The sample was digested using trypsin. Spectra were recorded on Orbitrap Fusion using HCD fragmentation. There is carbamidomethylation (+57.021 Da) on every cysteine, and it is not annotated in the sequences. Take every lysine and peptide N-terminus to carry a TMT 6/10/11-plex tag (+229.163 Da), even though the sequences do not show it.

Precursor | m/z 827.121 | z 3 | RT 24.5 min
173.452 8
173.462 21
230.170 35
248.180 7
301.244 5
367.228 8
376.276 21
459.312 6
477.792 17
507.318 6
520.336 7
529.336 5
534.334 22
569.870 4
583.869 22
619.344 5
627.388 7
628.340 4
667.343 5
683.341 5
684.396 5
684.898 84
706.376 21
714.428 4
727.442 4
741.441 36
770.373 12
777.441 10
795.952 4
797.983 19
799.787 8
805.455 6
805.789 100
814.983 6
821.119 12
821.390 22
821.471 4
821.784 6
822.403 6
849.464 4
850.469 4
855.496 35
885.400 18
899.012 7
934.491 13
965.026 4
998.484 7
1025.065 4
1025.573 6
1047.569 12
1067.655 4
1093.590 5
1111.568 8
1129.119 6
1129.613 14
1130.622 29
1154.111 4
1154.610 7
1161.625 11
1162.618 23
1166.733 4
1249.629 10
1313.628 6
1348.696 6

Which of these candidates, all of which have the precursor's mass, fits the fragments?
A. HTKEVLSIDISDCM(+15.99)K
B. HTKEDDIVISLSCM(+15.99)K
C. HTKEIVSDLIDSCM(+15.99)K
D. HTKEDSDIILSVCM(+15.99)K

Which one? C, HTKEIVSDLIDSCM(+15.99)K. Ion matches (b and y): 13 for A, 7 for B, 19 for C and 6 for D.

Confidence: 0.99
Peak annotations:
| m/z | ion |
|---|---|
| 805.789 | p-CH4SO^3 |
| 684.898 | b(8)^2 |
| 741.441 | b(9)^2 |
| 855.496 | b(11)^2 |
| 230.170 | tag ion |
| 534.334 | b(5)^2 |
| 583.869 | b(6)^2 |
| 706.376 | y(4)-CH4SO |
| 376.276 | y(1) |
| 797.983 | b(10)^2 |
| 885.400 | y(5) |
| 477.792 | b(4)^2 |
| 934.491 | y(6)-CH4SO |
| 1047.569 | y(7)-CH4SO |
| 770.373 | y(4) |
| 821.119 | p-H2O^3 |
| 1249.629 | y(9)-CH4SO |
| 367.228 | b(1) |
| 1111.568 | y(7) |
| 627.388 | b(7)^2 |
| 998.484 | y(6) |
| 899.012 | b(12)^2 |
| 1348.696 | y(10)-CH4SO |
| 459.312 | y(2)-CH4SO |
| 1313.628 | y(9) |
| 619.344 | y(3)-CH4SO |
| 683.341 | y(3) |
| 1067.655 | b(5) |
| 1166.733 | b(6) |